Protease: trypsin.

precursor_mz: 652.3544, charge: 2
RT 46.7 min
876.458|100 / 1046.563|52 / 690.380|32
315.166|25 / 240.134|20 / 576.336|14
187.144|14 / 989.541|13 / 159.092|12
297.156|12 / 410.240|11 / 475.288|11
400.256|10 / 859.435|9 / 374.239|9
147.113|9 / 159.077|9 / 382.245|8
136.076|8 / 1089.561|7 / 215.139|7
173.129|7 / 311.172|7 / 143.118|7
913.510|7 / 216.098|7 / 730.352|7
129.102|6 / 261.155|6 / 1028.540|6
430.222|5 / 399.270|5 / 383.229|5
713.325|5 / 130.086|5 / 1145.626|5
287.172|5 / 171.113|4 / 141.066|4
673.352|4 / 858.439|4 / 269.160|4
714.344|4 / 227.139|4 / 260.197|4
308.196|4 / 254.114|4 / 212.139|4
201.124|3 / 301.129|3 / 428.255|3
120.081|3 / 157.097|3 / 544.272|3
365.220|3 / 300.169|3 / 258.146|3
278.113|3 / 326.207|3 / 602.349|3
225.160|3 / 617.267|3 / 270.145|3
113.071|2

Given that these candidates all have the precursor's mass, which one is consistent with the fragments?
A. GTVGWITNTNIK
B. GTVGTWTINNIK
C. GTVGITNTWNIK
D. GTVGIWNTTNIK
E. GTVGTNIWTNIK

D, i.e. GTVGIWNTTNIK. Matched b and y ions per candidate: 11 for A, 9 for B, 11 for C, 14 for D and 10 for E.

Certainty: 0.99
Peaks accounted for: 147.113 [y1], 260.197 [y2], 374.239 [y3], 475.288 [y4], 576.336 [y5], 690.380 [y6], 876.458 [y7], 989.541 [y8], 1046.563 [y9], 1145.626 [y10], 159.077 [b2], 258.146 [b3], 315.166 [b4], 428.255 [b5], 129.102 [y1-H2O], 130.086 [y1-NH3], 673.352 [y6-NH3], 858.439 [y7-H2O], 859.435 [y7-NH3], 430.222 [y7-NH3²⁺], 141.066 [b2-H2O], 240.134 [b3-H2O], 297.156 [b4-H2O], 410.240 [b5-H2O], 287.172 [a4], 400.256 [a5], 143.118 [int(GI-CO)], 157.097 [int(VG)], 171.113 [int(GI)], 173.129 [int(TV-CO)], 201.124 [int(TV)], 216.098 [int(NT)], 300.169 [int(IW)], 301.129 [int(WN)], 159.092 [immonium W]